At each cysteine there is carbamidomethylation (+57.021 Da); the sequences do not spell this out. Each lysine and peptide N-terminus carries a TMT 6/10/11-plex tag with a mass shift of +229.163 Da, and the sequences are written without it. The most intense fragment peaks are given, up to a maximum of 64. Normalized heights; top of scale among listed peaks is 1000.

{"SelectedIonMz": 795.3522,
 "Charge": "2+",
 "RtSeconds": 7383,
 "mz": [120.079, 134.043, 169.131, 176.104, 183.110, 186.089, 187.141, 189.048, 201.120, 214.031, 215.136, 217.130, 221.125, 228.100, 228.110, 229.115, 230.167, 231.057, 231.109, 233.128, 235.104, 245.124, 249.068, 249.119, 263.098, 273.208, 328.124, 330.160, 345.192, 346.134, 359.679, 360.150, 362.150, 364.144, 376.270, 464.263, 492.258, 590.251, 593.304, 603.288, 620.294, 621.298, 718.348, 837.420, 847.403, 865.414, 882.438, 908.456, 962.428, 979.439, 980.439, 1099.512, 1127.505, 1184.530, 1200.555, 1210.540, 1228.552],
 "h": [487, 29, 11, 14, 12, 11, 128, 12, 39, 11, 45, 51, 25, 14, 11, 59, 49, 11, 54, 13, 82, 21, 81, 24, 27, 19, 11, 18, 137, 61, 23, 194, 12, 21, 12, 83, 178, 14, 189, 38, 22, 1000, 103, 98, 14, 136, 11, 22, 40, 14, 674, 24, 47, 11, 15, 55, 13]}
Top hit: DFEPFDFTLDD - almost certain, 99%
Error: -14.9 ppm | Bonds covered: 10 of 10 | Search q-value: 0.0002 | Order not fixed by the main ion series: none
Fragment assignments: 120.08 F immonium, 134.04 y_1, 187.14 TL-28 internal, 201.12 LD-28 internal, 215.14 TL internal, 217.13 PF-28 internal, 221.13 FT-28 internal, 229.12 LD internal, 230.17 whole tag, 231.06 y_2-18, 231.11 FT-18 internal, 235.10 FD-28 internal, 245.12 PF internal, 249.07 y_2, 249.12 FT internal, 263.10 FD internal, 330.16 TLD internal, 345.19 b_1, 346.13 DFT-18 internal, 360.15 PFD internal, 362.15 y_3, 364.14 DFT internal, 464.26 a_2, 492.26 b_2, 593.30 a_3, 603.29 b_3-18, 621.30 b_3, 718.35 b_4, 837.42 a_5, 847.40 b_5-18, 865.41 b_5, 962.43 b_6-18, 980.44 b_6, 1099.51 a_7, 1127.51 b_7, 1200.56 a_8, 1210.54 b_8-18, 1228.55 b_8

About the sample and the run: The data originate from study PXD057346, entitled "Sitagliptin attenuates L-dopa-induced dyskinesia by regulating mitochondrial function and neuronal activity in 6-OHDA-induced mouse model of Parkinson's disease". The sample material stems from Mus musculus. Recorded for this sample: run type: fraction series; material: striatum; mixed conditions: vehicle + L-dopa and sitagliptin + L-dopa; fraction: fraction 03. The peptides result from digestion with trypsin. How were the spectra acquired? On Orbitrap Exploris 240, using HCD.